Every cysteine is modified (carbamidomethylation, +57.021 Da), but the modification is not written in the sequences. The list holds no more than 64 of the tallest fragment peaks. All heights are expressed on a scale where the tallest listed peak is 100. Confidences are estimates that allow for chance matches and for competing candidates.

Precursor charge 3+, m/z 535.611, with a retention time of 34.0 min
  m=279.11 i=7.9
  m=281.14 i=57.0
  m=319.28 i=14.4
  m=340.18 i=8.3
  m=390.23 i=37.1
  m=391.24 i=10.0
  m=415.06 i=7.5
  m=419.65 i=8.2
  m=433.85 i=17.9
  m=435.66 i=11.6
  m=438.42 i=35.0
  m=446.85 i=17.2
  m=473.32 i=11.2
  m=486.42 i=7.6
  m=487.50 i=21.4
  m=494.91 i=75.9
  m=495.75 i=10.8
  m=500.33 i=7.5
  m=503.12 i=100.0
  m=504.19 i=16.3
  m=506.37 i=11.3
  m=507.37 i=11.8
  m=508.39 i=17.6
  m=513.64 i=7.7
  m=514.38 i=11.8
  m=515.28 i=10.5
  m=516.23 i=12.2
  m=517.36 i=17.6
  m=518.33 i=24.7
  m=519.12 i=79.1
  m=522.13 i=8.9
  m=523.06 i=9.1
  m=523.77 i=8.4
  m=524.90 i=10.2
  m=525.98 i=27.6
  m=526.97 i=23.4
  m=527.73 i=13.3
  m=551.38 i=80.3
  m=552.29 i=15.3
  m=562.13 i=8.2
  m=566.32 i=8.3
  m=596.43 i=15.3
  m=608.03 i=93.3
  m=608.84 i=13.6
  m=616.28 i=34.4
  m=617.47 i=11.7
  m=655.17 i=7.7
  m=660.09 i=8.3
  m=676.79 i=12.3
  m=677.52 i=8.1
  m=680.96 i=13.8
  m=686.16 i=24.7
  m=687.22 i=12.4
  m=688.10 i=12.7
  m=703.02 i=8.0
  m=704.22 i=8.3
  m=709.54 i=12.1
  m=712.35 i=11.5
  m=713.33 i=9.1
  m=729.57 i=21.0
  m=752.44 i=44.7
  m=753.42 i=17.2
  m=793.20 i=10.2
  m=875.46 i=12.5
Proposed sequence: HDGASPFYLLLNEK selected as M+1 (prob. 80%) or another sequence or form (prob. 20%)
Observed mass: 1603.811 Da (M+1 peak)
What each peak is: 390.23 y(3), 503.12 y(4), 616.28 y(5), 446.85 y(7)++, 712.35 b(7), 438.42 b(8)++, 494.91 b(9)++, 551.38 b(10)++, 608.03 b(11)++, 729.57 y(6) or b(13)++, 875.46 b(8) or y(7)-NH3, 391.24 y(3) 13C, 504.19 y(4) 13C, 617.47 y(5) 13C

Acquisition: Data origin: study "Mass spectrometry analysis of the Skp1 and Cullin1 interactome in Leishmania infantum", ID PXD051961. Taxonomy: Leishmania infantum. Sample details: material: promastigote cells; genotype: 3xmyc-mCherry::CUL1 tagged; treatment: anti-myc pull-down, bait CUL1; extract: anti-myc immunoprecipitate, on-bead tryptic digest. Protein cleavage by trypsin. Instrument and fragmentation method: LTQ Orbitrap Velos, CID. Fragment masses are of low resolution, good to about 0.5 m/z.